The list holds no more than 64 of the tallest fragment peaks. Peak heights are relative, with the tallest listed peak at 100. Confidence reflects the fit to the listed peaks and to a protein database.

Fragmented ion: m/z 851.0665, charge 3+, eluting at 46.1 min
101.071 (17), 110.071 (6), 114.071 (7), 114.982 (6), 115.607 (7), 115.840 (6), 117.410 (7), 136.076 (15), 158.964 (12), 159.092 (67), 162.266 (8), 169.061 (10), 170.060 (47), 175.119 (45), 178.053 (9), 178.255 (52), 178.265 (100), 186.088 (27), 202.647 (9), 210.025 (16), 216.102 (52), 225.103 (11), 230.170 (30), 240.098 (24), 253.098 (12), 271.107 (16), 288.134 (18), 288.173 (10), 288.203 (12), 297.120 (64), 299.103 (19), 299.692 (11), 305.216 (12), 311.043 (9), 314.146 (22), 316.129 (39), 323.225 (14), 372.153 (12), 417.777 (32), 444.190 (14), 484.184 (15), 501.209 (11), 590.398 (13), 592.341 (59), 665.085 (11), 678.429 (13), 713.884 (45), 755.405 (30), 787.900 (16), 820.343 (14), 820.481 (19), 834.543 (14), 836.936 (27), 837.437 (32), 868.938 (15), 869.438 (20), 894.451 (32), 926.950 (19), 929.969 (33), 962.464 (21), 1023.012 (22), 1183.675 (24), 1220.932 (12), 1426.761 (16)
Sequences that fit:
#1 WEQGQADYM(+15.99)GADSFDNIK(+304.21)R: 90%
PTMs: oxidation on M9 and a TMTpro tag on K18; Theoretical neutral mass: 2550.1770 Da; Precursor mass error: +0.3 ppm; Matched intensity: 41%; Measured neutral mass: 2550.178 Da
Peak assignments:
- 175.119: y1
- 834.543: y4
- 417.777: y4 2+
- 1183.675: y7
- 592.341: y7 2+
- 1426.761: y10
- 713.884: y10 2+
- 868.938: y12 2+
- 316.129: b2
- 444.190: b3
- 501.209: b4
- 590.398: y2-NH3
- 836.936: y12-CH4SO 2+
- 484.184: b4-NH3
- 288.134: a2
- 314.146: int QGQ
- 372.153: int GQAD
- 101.071: Imm-Q
- 136.076: Imm-Y
- 159.092: Imm-W
- 305.216: whole tag
- 837.437: y12-CH4SO 2+ isotope
- 869.438: y12 2+ isotope

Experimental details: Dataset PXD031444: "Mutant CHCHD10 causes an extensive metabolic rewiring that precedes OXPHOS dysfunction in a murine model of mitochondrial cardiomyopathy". In terms of species, the sample is from Mus musculus. Conditions of this sample: material: heart. Proteins were digested with trypsin. Spectra from Orbitrap Fusion Lumos, fragmentation method HCD.